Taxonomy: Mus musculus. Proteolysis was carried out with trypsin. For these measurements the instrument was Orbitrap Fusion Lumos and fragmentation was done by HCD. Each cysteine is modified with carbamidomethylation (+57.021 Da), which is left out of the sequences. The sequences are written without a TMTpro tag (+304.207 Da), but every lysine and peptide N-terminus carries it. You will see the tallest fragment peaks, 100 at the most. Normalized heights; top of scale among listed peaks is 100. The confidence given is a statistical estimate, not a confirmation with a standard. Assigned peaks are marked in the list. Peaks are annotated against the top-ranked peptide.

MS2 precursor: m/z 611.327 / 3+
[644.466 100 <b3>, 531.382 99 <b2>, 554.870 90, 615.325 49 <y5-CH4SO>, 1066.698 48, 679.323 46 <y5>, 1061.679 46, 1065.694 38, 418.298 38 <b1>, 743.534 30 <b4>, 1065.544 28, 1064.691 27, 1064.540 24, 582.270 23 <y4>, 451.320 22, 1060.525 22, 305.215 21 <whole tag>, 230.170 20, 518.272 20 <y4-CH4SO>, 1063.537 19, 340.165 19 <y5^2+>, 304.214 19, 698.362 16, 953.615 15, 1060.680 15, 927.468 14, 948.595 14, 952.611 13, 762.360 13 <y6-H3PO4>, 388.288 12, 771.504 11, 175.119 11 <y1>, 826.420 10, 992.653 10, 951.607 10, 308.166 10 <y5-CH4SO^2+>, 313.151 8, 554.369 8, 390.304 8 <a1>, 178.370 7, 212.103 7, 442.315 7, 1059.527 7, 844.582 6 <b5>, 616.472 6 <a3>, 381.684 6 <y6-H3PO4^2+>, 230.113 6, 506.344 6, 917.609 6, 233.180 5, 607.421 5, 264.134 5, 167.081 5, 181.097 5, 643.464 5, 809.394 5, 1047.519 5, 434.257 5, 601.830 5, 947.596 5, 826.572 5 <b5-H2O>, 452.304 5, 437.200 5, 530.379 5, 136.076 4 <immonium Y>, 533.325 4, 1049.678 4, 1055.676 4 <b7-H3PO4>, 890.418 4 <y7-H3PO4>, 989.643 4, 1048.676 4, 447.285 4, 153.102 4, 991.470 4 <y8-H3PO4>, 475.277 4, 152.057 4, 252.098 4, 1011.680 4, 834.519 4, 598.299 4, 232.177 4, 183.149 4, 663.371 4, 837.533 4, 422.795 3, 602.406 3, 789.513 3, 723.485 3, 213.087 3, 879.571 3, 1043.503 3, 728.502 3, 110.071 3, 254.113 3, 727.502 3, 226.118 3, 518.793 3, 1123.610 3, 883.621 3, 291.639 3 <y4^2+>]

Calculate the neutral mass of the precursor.
1830.959 Da, i.e. (m/z − 1.00728) × 3.

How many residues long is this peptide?
The peptide is 12 residues long.

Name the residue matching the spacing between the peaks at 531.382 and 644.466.
The gap comes to 113.084. The residue that fits is leucine or isoleucine (L/I), residue mass 113.084.

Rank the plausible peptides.
- ILIVTQT(ph)PPYM(ox)R, firm

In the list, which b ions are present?
b1, b2, b3, b4 and b5.

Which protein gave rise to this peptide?
La-related protein 1 (Larp1, Q6ZQ58), residues 620 to 631.

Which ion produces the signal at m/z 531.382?
For m/z 531.382, the assignment is b2: the first 2 residues (IL), charge 1+.